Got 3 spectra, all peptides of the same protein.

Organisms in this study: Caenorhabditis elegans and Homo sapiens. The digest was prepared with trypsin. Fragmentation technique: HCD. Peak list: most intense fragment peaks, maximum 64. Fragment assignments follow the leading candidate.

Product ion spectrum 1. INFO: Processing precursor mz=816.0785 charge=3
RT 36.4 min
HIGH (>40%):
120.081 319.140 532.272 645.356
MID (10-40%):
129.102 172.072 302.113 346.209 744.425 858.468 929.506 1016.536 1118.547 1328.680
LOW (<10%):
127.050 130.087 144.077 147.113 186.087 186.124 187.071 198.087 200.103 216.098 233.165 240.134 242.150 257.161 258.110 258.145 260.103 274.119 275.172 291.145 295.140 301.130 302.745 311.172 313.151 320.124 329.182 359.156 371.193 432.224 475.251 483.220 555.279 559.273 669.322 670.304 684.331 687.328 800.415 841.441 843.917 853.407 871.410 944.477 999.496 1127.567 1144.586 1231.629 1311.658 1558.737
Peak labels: F immonium at 120.08, y(1)-18 at 129.10, y(1)-17 at 130.09, a(2) at 144.08, y(1) at 147.11, b(2) at 172.07, int. AN at 186.09, int. GE at 187.07, int. QS-18 at 198.09, int. AQ at 200.10, int. QS at 216.10, int. IQ at 242.15, y(2)-18 at 257.16, int. GEA at 258.11, y(2)-17 at 258.15, y(2) at 275.17, a(3) at 291.15, int. PSQ-18 at 295.14, b(3)-18 at 301.13, b(3)-17 at 302.11, int. PSQ at 313.15, b(3) at 319.14, y(3)-17 at 329.18, y(3) at 346.21, int. KDD at 359.16, int. LGEA at 371.19, b(4) at 432.22, y(4) at 475.25, y(5) at 532.27, y(6) at 645.36, y(7) at 744.43, y(8)-17 at 841.44, y(16)(2+) at 843.92, y(8) at 858.47, y(9) at 929.51, y(10) at 1016.54, b(10) at 1118.55, y(11)-17 at 1127.57, y(11) at 1144.59, y(12) at 1231.63, y(13)-17 at 1311.66, y(13) at 1328.68, y(15) at 1558.74
Putative peptide: NGFIQSLKDDPSQSANVLGEAQK (very high, 99%)

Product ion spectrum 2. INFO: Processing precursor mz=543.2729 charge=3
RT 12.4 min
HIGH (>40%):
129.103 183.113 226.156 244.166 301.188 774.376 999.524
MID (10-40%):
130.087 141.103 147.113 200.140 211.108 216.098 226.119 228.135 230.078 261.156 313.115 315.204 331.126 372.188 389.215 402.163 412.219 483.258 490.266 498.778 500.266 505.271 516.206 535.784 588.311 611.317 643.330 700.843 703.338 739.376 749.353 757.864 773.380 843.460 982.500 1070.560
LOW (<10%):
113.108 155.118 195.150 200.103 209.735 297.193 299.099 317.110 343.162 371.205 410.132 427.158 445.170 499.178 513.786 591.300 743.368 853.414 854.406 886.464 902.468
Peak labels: y(1)-18 at 129.10, y(1)-17 at 130.09, y(1) at 147.11, int. QA at 200.10, a(2) at 200.14, b(2)-17 at 211.11, int. SQ at 216.10, int. PK at 226.16, b(2) at 228.14, int. ND at 230.08, y(2) at 261.16, int. APK at 297.19, int. NDS-18 at 299.10, int. DSQ-18 at 313.12, int. NDS at 317.11, int. DSQ at 331.13, b(3) at 343.16, y(3)-18 at 371.21, y(3)-17 at 372.19, y(3) at 389.22, int. DSQA at 402.16, int. PKAD at 412.22, int. NDSQ at 445.17, int. PKADA at 483.26, y(9)(2+) at 500.27, y(10)(2+) at 535.78, y(5) at 588.31, y(11)-17(2+) at 591.30, int. PKADAQ at 611.32, y(12)(2+) at 643.33, y(13)(2+) at 700.84, y(6) at 703.34, y(14)-17(2+) at 749.35, y(14)(2+) at 757.86, y(7) at 774.38, y(8) at 902.47, y(9)-17 at 982.50, y(9) at 999.52, y(10) at 1070.56
Putative peptide: LNDSQAPKADAQQNK (very high, 99%)

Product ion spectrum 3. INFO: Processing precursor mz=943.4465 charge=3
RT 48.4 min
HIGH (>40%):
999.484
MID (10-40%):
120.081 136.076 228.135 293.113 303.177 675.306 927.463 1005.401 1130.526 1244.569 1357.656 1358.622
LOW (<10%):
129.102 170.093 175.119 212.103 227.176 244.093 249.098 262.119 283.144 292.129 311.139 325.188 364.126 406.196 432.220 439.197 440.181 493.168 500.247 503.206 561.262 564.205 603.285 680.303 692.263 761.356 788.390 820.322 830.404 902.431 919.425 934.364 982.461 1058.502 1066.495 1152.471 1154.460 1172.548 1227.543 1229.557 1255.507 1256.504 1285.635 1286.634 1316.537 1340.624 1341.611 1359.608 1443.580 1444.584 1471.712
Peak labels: F immonium at 120.08, Y immonium at 136.08, y(1) at 175.12, int. PN at 212.10, int. IL at 227.18, int. LN at 228.14, int. DQ at 244.09, b(2) at 262.12, int. FY-28 at 283.14, int. YE at 293.11, y(2) at 303.18, int. FY at 311.14, int. PNL at 325.19, int. YEI at 406.20, y(3) at 432.22, int. FYE at 440.18, y(8)(2+) at 500.25, y(4) at 561.26, y(5) at 675.31, b(6) at 761.36, y(6) at 788.39, y(7) at 902.43, b(8) at 919.43, y(8)-17 at 982.46, y(8) at 999.48, b(9) at 1066.50, y(9) at 1130.53, y(10)-17 at 1227.54, b(10) at 1229.56, y(10) at 1244.57, y(11)-17 at 1340.62, y(11) at 1357.66
Putative peptide: FNKDQQSAFYEILNMPNLNEEQR (very high, 99%)

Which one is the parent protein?
Immunoglobulin G-binding protein A (spa, P38507, Staphylococcus aureus).

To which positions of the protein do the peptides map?
NGFIQSLKDDPSQSANVLGEAQK (62-84), LNDSQAPKADAQQNK (85-99), FNKDQQSAFYEILNMPNLNEEQR (100-122).

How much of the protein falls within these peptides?
61 of the 508 residues, or 12%.